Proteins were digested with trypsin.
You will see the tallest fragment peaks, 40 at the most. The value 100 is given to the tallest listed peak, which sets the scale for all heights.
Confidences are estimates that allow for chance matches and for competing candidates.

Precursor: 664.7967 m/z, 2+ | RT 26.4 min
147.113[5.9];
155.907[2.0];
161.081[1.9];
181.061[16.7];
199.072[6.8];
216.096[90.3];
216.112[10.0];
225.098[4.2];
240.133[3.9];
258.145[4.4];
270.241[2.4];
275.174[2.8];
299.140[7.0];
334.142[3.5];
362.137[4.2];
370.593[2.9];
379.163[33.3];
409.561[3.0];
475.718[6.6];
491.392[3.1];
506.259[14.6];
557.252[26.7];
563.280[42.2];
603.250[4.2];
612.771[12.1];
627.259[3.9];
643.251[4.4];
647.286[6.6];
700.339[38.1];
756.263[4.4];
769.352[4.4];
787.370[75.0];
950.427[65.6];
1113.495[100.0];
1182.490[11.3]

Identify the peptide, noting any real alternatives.
SQYYSHGSGSQK 0.99

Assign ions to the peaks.
y1 = 147.113, b2-NH3 = 199.072, b2 = 216.096, internal-SH = 225.098, y2-NH3 = 258.145, y2 = 275.174, b3-NH3 = 362.137, b3 = 379.163, y9²⁺ = 475.718, y5 = 506.259, y10²⁺ = 557.252, y6 = 563.280, y11-NH3²⁺ = 612.771, y7 = 700.339, y8-H2O = 769.352, y8 = 787.370, y9 = 950.427, y10 = 1113.495, b11 = 1182.490